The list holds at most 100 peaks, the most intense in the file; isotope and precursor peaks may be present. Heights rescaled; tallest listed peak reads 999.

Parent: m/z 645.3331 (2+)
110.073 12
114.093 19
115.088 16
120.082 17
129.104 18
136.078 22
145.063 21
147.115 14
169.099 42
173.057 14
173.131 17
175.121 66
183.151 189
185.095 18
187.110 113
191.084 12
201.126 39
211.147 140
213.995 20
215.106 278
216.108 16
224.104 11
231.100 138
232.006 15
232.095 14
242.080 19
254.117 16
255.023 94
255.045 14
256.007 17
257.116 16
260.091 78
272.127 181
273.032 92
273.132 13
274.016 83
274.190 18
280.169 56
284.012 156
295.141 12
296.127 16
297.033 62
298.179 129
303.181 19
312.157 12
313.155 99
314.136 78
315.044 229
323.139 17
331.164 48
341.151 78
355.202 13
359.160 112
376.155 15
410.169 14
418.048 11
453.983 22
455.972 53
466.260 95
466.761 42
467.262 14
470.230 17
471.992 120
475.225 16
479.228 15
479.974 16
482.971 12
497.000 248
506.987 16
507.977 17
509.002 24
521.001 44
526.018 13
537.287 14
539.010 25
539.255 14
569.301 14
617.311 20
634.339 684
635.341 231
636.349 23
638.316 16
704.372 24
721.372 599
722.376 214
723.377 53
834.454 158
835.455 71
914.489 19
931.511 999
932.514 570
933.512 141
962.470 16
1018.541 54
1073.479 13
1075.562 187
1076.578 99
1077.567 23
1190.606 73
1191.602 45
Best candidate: VDGSPLSPSFQR
Confidence in the match: 99%
Close rivals: none found
Modified residues: none
Calculated monoisotopic mass: 1288.6412 Da
Explained intensity: 73%
Cleavages seen: 10 of 11
From protein: C-type lectin domain family 4 member M (CLEC4M, Q9H2X3)
Location: 342-353
Protein's organism: Homo sapiens
Precursor neutral mass: 1288.652 Da
Fragment ions: {"120.082": "Imm-F", "145.063": "int GS", "173.057": "int DG", "173.131": "int LS-28", "175.121": "y1", "183.151": "int PL-28", "185.095": "int SP", "187.110": "a2", "201.126": "int LS", "211.147": "int PL", "215.106": "b2", "216.108": "b2 M+1", "242.080": "int DGS-18", "254.117": "b3-18", "260.091": "int DGS", "272.127": "b3", "273.132": "b3 M+1", "280.169": "int SPL-18", "298.179": "int SPL", "303.181": "y2", "331.164": "a4", "341.151": "b4-18", "355.202": "int GSPL", "359.160": "b4", "466.260": "y8(2+)", "466.761": "y8(2+) M+1", "467.262": "y8(2+) M+2", "537.287": "y4", "569.301": "b6", "617.311": "y5-17", "634.339": "y5", "635.341": "y5 M+1", "636.349": "y5 M+2", "638.316": "b7-18", "721.372": "y6", "722.376": "y6 M+1", "723.377": "y6 M+2", "834.454": "y7", "835.455": "y7 M+1", "914.489": "y8-17", "931.511": "y8", "932.514": "y8 M+1", "933.512": "y8 M+2", "1018.541": "y9", "1075.562": "y10", "1190.606": "y11", "1191.602": "y11 M+1"}

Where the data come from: organism=Homo sapiens. Peptides were fragmented with HCD.